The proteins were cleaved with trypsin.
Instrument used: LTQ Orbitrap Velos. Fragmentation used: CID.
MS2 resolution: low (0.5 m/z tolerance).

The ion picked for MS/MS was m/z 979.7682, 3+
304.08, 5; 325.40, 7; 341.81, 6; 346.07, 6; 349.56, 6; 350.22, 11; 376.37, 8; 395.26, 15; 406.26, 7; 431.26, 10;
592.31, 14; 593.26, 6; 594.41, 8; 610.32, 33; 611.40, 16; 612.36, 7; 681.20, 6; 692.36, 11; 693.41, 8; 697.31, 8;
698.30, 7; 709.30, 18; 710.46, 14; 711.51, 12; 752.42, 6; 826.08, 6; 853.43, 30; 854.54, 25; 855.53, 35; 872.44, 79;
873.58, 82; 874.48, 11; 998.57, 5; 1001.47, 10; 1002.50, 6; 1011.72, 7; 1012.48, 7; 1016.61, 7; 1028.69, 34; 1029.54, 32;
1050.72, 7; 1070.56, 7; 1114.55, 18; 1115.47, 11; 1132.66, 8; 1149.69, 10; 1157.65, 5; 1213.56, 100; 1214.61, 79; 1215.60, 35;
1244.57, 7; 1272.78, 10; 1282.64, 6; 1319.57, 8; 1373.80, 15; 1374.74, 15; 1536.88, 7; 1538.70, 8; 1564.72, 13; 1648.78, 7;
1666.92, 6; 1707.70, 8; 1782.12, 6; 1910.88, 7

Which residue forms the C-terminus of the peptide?
That is arginine (R).

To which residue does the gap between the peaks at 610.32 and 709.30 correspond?
Measured gap 98.98 versus residue mass 99.07: a match to valine (V).

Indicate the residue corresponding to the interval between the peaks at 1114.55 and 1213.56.
It works out to 99.01, which fits valine (V) (residue mass 99.07).

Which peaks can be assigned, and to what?
y3 at 395.26, y5 at 610.32, y6 at 709.30, y7 at 872.44, y9 at 1028.69, y10 at 1157.65, y13 at 1564.72, b1 at 406.26, b6 at 1001.47, b7 at 1114.55, b8 at 1213.56, b10 at 1536.88, y5-H2O at 592.31, y7-NH3 at 855.53, y14-NH3 at 1707.70, a4 at 697.31, y6-NH3 or y12-H2O++ at 692.36, y5 isotope at 611.40, b6 isotope at 1002.50, b7 isotope at 1115.47, b8 isotope at 1214.61

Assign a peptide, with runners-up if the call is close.
(itraq8)-TDGM(ox)EM(ox)LVC(cam)YEDEGVYVNTYGR (confidence 99%)

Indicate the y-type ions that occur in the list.
y3, y5, y6, y7, y9, y10 and y13.